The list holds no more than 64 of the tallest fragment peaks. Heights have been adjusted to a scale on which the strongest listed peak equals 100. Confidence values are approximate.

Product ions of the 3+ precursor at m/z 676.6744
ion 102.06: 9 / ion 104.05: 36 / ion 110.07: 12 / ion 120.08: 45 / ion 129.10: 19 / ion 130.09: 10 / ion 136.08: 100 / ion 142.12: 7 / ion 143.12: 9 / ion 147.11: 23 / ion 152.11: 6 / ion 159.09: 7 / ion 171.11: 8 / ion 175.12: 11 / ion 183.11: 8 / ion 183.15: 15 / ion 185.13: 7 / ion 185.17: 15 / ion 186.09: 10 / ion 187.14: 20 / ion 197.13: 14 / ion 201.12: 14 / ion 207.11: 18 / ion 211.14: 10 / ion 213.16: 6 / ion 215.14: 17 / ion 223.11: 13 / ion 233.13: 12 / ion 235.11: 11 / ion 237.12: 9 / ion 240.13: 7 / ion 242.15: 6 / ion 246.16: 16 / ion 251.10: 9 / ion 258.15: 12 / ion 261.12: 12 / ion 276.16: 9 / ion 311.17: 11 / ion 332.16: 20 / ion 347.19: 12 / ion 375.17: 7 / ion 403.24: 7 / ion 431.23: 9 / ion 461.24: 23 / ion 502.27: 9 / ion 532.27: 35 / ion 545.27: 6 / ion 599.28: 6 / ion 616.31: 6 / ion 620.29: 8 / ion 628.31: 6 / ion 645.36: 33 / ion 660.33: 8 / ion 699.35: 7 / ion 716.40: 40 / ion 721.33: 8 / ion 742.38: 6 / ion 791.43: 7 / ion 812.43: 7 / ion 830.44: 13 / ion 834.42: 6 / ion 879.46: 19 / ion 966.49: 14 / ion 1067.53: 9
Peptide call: LTNPYAVAMTSYALANAEK 99%
Modified residues: none | Elemental formula: C90H142N22O29S | Error: -1.0 ppm | Intensity explained: 72% | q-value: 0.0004 | Neutral mass: 2027.001 Da | Cleavage: one end was not made by the enzyme
Annotation: 147.11: y1 +K; 276.16: y2 +E; 347.19: y3 +A; 461.24: y4 +N; 532.27: y5 +A; 645.36: y6 +L; 716.40: y7 +A; 879.46: y8 +Y; 966.49: y9 +S; 1067.53: y10 +T; 215.14: b2 +LT; 660.33: b6; 830.44: b8 +VA; 129.10: y1-H2O; 130.09: y1-NH3; 258.15: y2-H2O; 431.23: y8-H2O++; 197.13: b2-H2O; 311.17: b3-H2O; 742.38: b7-NH3; 812.43: b8-H2O; 187.14: a2; 143.12: internal-AV-CO; 171.11: internal-AV; 185.13: internal-AL; 186.09: internal-AN; 207.11: internal-YA-CO; 223.11: internal-SY-CO; 233.13: internal-PY-CO; 235.11: internal-YA; 242.15: internal-AVA; 251.10: internal-SY; 261.12: internal-PY; 332.16: internal-PYA; 375.17: internal-NPY; 502.27: internal-PYAVA; 102.06: imm E; 104.05: imm M; 136.08: imm Y

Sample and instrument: Species sampled: Salmo salar. The sample: material: blood serum. enzyme=trypsin. Tandem mass spectra were obtained on Q Exactive by means of HCD fragmentation.